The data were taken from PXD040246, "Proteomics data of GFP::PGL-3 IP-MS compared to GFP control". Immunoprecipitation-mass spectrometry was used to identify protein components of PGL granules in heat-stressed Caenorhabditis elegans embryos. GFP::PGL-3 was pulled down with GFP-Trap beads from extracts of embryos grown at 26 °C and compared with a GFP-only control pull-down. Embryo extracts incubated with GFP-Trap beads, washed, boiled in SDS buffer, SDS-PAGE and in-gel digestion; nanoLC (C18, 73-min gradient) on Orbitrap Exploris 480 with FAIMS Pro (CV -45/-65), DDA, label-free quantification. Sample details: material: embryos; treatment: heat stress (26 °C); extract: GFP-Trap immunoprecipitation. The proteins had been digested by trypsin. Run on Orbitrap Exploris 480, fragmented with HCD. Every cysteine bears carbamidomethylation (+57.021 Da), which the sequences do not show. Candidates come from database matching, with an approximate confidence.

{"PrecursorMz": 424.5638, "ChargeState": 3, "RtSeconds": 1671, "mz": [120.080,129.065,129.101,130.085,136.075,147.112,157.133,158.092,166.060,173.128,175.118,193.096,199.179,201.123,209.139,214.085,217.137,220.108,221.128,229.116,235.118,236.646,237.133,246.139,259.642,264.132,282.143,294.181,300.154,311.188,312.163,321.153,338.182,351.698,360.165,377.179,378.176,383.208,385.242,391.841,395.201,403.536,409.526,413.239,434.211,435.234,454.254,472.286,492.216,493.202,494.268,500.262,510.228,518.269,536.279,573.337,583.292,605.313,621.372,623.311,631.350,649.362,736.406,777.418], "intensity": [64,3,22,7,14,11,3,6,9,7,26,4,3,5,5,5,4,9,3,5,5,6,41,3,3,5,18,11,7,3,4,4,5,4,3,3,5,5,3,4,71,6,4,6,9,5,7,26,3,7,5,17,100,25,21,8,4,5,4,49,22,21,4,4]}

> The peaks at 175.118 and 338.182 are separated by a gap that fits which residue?
A residue mass of 163.063, that of tyrosine (Y), matches the observed gap of 163.064.

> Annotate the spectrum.
175.12 -> y1, 338.18 -> y2, 395.20 -> y3, 510.23 -> y4, 623.31 -> y5, 312.16 -> y5^2, 518.27 -> y9^2, 237.13 -> b2, 435.23 -> b4, 536.28 -> b5, 649.36 -> b6, 158.09 -> y1-NH3, 321.15 -> y2-NH3, 378.18 -> y3-NH3, 492.22 -> y4-H2O, 493.20 -> y4-NH3, 259.64 -> b5-H2O^2, 631.35 -> b6-H2O, 209.14 -> a2, 621.37 -> a6, 201.12 -> internal-IN[Deamidated]-CO, 229.12 -> internal-IN[Deamidated], 235.12 -> internal-HP, 282.14 -> internal-PTT-H2O, 300.15 -> internal-PTT, 413.24 -> internal-PTTI, 136.08 -> immonium Y

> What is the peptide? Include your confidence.
1. VHPTTIIN[Deamidated]GYR [almost certain, 99%]

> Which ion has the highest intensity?
Peak m/z 510.228 -> y4: the last 4 residues (NGYR), charge 1+.

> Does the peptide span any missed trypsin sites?
No site was missed.